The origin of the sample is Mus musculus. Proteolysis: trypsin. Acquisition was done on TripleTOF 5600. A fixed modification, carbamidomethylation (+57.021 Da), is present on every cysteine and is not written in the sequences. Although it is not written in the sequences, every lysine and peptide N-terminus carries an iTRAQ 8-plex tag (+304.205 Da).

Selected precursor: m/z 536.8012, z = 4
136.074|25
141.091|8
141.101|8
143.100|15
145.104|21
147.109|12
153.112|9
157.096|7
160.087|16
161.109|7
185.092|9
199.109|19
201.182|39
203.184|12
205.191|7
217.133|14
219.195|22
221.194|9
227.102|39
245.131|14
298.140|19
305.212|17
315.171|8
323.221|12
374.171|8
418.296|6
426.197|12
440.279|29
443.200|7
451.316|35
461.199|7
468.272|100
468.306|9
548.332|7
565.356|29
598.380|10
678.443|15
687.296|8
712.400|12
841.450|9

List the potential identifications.
YPFESPEAQLLNK
Match confidence: 99%

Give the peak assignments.
468.272 (b1) | 451.316 (y1) | 440.279 (a1) | 565.356 (y2) | 136.074 (imm. Y) | 298.140 (int(PEA)) | 305.212 (cleaved tag) | 678.443 (y3) | 426.197 (int(PEAQ)) | 712.400 (b3) | 841.450 (b4) | 374.171 (int(PFE)) | 687.296 (int(PFESPE)) | 461.199 (int(PFES)) | 548.332 (y2-17)

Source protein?
Ribonucleoside-diphosphate reductase large subunit (Rrm1, P07742), residues 517 to 529.

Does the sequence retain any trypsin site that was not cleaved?
There are none.